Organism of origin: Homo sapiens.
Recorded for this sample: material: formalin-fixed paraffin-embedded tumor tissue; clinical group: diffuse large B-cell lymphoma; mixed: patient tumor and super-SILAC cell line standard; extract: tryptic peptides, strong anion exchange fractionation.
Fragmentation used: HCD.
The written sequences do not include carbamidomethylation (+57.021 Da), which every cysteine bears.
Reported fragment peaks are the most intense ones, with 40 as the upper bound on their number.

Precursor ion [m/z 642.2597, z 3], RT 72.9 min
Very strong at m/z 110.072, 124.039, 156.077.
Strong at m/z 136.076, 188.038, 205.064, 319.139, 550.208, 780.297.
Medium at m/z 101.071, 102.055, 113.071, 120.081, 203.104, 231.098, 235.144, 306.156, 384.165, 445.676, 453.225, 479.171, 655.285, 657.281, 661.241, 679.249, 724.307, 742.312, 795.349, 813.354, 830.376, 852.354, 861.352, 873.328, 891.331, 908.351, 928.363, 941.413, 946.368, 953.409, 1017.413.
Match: GM[Oxidation]PAHFSDSAQTEACYH, 99%
Formula: C80H113N23O29S2
Calculated mass: 1923.7516 Da
Precursor mass error: +2.9 ppm
Cleavages seen: 10 of 16
Protein: Fermitin family homolog 3 (FERMT3, Q86UX7)
Location: 180-196
Observed mass: 1923.757 Da
Order not shown by the fragments: G1-M2, P3-F6, S7-S9
Peak assignments: 156.077 -> y1; 319.139 -> y2; 479.171 -> y3; 550.208 -> y4; 679.249 -> y5; 780.297 -> y6; 908.351 -> y7; 205.064 -> b2; 657.281 -> b6; 946.368 -> b9; 1017.413 -> b10; 661.241 -> y5-H2O; 891.331 -> y7-NH3; 445.676 -> y7-H2O 2+; 928.363 -> b9-H2O; 953.409 -> b10-CH4SO; 203.104 -> internal TE-CO; 231.098 -> internal TE; 306.156 -> internal PAH; 453.225 -> internal PAHF; 655.285 -> internal PAHFSD; 101.071 -> imm Q; 102.055 -> imm E; 110.072 -> imm H; 120.081 -> imm F; 136.076 -> imm Y